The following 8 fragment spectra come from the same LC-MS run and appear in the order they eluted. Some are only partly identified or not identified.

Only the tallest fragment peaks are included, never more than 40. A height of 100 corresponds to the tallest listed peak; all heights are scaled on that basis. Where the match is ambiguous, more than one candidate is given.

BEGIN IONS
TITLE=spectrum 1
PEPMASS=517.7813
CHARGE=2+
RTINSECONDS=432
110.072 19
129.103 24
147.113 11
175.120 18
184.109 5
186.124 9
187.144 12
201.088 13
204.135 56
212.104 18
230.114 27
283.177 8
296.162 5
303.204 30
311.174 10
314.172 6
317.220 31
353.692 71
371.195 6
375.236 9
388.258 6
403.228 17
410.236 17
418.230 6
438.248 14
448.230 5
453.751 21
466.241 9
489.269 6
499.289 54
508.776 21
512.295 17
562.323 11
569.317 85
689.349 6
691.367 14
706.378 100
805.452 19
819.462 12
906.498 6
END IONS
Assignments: {"y1": 175.120, "y3": 375.236, "y4": 512.295, "y5": 569.317, "y6": 706.378, "y6(2+)": 353.692, "y7": 805.452, "y7(2+)": 403.228, "y8": 906.498, "y8(2+)": 453.751, "y9(2+)": 489.269, "b3": 230.114, "b5": 466.241, "y6-NH3": 689.349, "b3-H2O": 212.104, "b4-H2O": 311.174, "b5-H2O": 448.230, "a5": 438.248, "parent-H2O(2+)": 508.776, "immonium H": 110.072}
Candidate peptides:
* GATVHGHSLR (prob. 0.99)
Modified residues: none
Precursor mass error: +6.1 ppm
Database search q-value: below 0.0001

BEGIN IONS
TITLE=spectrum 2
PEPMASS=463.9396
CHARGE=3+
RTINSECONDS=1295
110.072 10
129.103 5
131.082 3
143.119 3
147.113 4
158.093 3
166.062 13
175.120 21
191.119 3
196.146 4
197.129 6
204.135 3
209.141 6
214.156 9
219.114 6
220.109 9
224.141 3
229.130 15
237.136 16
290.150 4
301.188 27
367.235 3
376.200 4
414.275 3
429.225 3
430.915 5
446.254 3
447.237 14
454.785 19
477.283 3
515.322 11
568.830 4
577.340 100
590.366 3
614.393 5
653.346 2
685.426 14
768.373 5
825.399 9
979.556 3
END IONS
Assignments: {"y1": 175.120, "y5(2+)": 301.188, "y10(2+)": 577.340, "y11(3+)": 430.915, "b2": 237.136, "y1-NH3": 158.093, "y10-NH3(2+)": 568.830, "a2": 209.141, "immonium H": 110.072}
Candidate peptides:
* VHPGRIEALLER (prob. 0.90)
Modified residues: none
Precursor mass error: +5.8 ppm
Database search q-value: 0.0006

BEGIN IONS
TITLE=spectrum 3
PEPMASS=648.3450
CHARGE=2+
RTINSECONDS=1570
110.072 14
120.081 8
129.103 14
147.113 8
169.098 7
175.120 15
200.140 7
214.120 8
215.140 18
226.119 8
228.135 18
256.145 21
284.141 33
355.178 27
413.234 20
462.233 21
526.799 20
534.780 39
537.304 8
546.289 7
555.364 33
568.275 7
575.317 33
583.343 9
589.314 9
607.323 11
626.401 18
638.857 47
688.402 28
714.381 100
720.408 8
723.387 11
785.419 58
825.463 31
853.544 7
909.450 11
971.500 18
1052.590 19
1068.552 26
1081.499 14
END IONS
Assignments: {"y1": 147.113, "y5": 546.289, "y7": 714.381, "y8": 785.419, "y9": 971.500, "y10": 1068.552, "y10(2+)": 534.780, "b2": 228.135, "y1-H2O": 129.103, "a2": 200.140, "PAG internal": 226.119, "PWA internal": 355.178, "PAGDNI internal": 568.275}
Candidate peptides:
* INPWAPAGDNIK (prob. 0.99)
Modified residues: none
Precursor mass error: +6.5 ppm
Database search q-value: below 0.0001
Likely co-fragmented peptide: VNGDGEWTFAAK [z=2] - b2 214.120, y5 537.304, y6 723.387, y8 909.450, y10 1081.499

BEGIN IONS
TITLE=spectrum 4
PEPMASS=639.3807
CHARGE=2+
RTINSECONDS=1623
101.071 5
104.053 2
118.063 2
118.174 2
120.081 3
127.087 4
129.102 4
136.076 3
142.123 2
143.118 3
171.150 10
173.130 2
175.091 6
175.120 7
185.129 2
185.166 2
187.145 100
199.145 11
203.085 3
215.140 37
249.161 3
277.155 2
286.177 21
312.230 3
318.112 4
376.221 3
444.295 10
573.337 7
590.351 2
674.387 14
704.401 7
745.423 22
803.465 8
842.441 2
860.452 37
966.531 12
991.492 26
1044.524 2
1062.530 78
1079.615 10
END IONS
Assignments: {"y4": 376.221, "y6": 590.351, "y7": 704.401, "y8": 803.465, "y9": 966.531, "y10": 1079.615, "b2": 199.145, "b3": 312.230, "y1-H2O": 129.102, "a2": 171.150, "immonium Y": 136.076}
Candidate peptides:
* VVIYVNTLASAK (prob. 0.90)
Modified residues: none
Precursor mass error: +6.1 ppm
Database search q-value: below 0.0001

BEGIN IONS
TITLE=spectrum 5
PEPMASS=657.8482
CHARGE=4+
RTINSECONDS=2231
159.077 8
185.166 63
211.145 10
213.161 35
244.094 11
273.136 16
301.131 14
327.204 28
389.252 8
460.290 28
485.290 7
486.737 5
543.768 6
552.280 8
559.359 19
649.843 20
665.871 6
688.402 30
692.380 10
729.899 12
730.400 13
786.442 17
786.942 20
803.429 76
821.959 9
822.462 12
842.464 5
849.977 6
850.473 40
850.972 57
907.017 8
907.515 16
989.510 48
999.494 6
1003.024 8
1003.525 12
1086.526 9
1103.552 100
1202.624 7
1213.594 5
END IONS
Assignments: {"y12(2+)": 692.380, "y17(2+)": 1003.024, "b3": 244.094, "a2": 159.077, "y17(2+)+i": 1003.525}
Candidate peptides:
* DAGAPLVPYFDVPLQHAHPDILSR (prob. 0.60)
Likely co-fragmented peptide: LVNWDEVATRL [z=2] - b2 213.161, b3 327.204, y3 389.252, y4 460.290, y5 559.359, y6 688.402, y7 803.429, y8 989.510, y9 1103.552, y10 1202.624

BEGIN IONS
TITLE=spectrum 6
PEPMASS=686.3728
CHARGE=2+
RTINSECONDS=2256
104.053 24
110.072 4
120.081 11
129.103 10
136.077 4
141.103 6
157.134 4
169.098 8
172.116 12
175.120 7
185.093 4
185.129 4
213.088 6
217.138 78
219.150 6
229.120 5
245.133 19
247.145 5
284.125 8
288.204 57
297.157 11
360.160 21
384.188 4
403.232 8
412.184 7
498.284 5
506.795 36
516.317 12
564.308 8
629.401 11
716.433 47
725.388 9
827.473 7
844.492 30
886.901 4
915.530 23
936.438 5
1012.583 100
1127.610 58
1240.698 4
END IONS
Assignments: {"y1": 175.120, "y2": 288.204, "y3": 403.232, "y4": 516.317, "y5": 629.401, "y6": 716.433, "y7": 844.492, "y8": 915.530, "y9": 1012.583, "y9(2+)": 506.795, "y10": 1127.610, "y10(2+)": 564.308, "y11": 1240.698, "b2": 245.133, "b3": 360.160, "y7-NH3": 827.473, "y9-NH3(2+)": 498.284, "a2": 217.138, "PA-CO internal": 141.103, "PA internal": 169.098, "DP-CO internal": 185.093, "DP internal": 213.088, "ID internal": 229.120, "DPA internal": 284.125, "PAQ internal": 297.157, "PAQS internal": 384.188, "DPAQ internal": 412.184, "immonium M": 104.053}
Candidate peptides:
* MIDPAQSILDIR (prob. 0.99)
Modified residues: none
Precursor mass error: +6.0 ppm
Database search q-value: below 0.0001

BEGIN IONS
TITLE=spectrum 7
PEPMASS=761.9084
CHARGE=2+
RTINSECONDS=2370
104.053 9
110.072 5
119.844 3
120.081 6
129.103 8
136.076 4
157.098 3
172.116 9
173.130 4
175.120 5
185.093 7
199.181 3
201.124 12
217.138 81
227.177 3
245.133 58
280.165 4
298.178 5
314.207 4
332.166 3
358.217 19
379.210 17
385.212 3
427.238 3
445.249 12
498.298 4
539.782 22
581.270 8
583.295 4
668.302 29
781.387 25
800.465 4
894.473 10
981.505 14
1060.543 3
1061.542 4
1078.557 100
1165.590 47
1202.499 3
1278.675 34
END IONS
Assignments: {"y1": 175.120, "y3": 379.210, "y5": 581.270, "y6": 668.302, "y7": 781.387, "y8": 894.473, "y9": 981.505, "y10": 1078.557, "y10(2+)": 539.782, "y11": 1165.590, "y11(2+)": 583.295, "y12": 1278.675, "b2": 245.133, "b3": 358.217, "b4": 445.249, "y10-H2O": 1060.543, "b4-H2O": 427.238, "a2": 217.138, "SP-CO internal": 157.098, "LS-CO internal": 173.130, "SP internal": 185.093, "IL-CO internal": 199.181, "LS internal": 201.124, "IL internal": 227.177, "LSP-H2O internal": 280.165, "LSP internal": 298.178, "ILS internal": 314.207, "LSPS internal": 385.212, "PSLLS internal": 498.298, "immonium M": 104.053, "immonium F": 120.081, "y10-H2O+i": 1061.542}
Candidate peptides:
* MILSPSLLSSDFGR (prob. 0.99)
Modified residues: none
Precursor mass error: +10.6 ppm
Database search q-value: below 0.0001

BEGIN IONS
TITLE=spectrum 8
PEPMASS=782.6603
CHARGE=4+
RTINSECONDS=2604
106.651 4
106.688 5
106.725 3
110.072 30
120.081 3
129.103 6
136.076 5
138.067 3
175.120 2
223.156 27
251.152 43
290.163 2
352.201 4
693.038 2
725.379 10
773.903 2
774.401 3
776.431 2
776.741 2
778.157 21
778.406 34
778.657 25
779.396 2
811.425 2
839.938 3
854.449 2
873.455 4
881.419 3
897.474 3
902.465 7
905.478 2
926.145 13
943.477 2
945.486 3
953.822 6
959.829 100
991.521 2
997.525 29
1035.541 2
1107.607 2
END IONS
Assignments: {"y1": 175.120, "y9": 881.419, "y14(2+)": 725.379, "y22(3+)": 811.425, "y23(3+)": 873.455, "y24(3+)": 902.465, "y25(3+)": 926.145, "y26(3+)": 959.829, "y27(3+)": 997.525, "b2": 251.152, "b3": 352.201, "b14(2+)": 839.938, "a2": 223.156, "parent-H2O(4+)": 778.157, "parent-NH3(4+)": 778.406, "immonium H": 110.072, "immonium Y": 136.076, "parent-NH3(4+)+i": 778.657}
Candidate peptides:
* HLTASWLNEVLREEVREAIGASYSPSGR (prob. 0.90)
Modified residues: none
Precursor mass error: +8.8 ppm
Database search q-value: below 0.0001

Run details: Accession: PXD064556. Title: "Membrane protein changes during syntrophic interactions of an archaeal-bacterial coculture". The study covers Nitratidesulfovibrio vulgaris str. Hildenborough and Methanococcus maripaludis S2. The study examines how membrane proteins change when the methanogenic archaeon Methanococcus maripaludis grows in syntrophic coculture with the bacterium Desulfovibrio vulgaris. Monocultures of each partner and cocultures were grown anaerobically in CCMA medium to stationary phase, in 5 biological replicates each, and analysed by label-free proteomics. Conditions of this sample: material: whole cells; medium: CCMA medium, anaerobic, 37 °C; time: stationary phase. Peptides were generated by digestion with trypsin. Fragment spectra were generated by HCD and measured on Orbitrap Exploris 480.